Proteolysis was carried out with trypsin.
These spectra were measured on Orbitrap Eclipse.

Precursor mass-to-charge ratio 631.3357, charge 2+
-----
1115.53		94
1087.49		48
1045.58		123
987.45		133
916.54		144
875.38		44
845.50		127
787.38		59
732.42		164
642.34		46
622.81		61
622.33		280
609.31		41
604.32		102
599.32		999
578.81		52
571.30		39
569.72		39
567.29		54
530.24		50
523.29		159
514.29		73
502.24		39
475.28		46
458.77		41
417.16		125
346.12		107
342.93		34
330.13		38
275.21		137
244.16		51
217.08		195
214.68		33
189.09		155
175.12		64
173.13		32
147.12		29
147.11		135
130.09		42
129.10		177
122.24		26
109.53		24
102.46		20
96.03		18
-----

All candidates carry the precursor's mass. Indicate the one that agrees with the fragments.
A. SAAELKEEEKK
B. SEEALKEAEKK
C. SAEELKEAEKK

Option B. Series b and y, matched ions: 3 for A, 16 for B and 10 for C.

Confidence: very strong
Assignments:
| m/z | ion |
|---|---|
| 622.33 | parent-H2O++ |
| 217.08 | b2 |
| 129.10 | y1-H2O |
| 732.42 | y6 |
| 523.29 | y9++ |
| 189.09 | a2 |
| 916.54 | y8 |
| 275.21 | y2 |
| 147.11 | y1 |
| 987.45 | b9 |
| 845.50 | y7 |
| 417.16 | b4 |
| 1045.58 | y9 |
| 346.12 | b3 |
| 604.32 | y5 |
| 1115.53 | b10 |
| 514.29 | y9-H2O++ |
| 622.81 | parent-NH3++ |
| 787.38 | b7 |
| 578.81 | y10-H2O++ |
| 530.24 | b5 |
| 475.28 | y4 |
| 130.09 | y1-NH3 |
| 458.77 | y8++ |
| 502.24 | a5 |
| 330.13 | internal EEA |